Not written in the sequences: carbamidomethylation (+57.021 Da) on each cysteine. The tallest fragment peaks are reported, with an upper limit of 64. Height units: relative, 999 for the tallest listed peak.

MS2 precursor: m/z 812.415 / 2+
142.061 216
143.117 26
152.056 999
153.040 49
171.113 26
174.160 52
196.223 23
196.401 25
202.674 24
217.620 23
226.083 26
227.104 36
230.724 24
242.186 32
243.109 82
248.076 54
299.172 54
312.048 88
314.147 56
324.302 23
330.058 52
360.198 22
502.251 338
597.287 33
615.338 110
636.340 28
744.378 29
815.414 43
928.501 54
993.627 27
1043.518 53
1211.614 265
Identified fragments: [(502.251, "y4"), (615.338, "y5"), (744.378, "y6"), (815.414, "y7"), (928.501, "y8"), (1043.518, "y9"), (1211.614, "y11"), (171.113, "b2"), (299.172, "b3"), (143.117, "a2"), (314.147, "int. AQN"), (597.287, "int. PADLAE")]
Plausible peptides:
1) VAQNPADLAELPEEK (confident)
Backbone bonds with an ion: 9 of 14 | Protein's organism: Caenorhabditis elegans | Measured neutral mass: 1622.815 Da | Residues the ladder does not order: V1-A2, P5-A6, P12-K15

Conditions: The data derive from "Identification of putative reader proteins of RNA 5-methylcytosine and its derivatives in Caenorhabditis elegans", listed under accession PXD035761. The sample originates from Caenorhabditis elegans. Sample details: material: whole worm lysate, RNA bait pulldown; time: gravid adult; medium: NGM plates with E. coli HB101. Proteins were cut into peptides with trypsin. Recorded on Q Exactive. Fragments with a clear isotope pattern were recalculated as singly charged ions.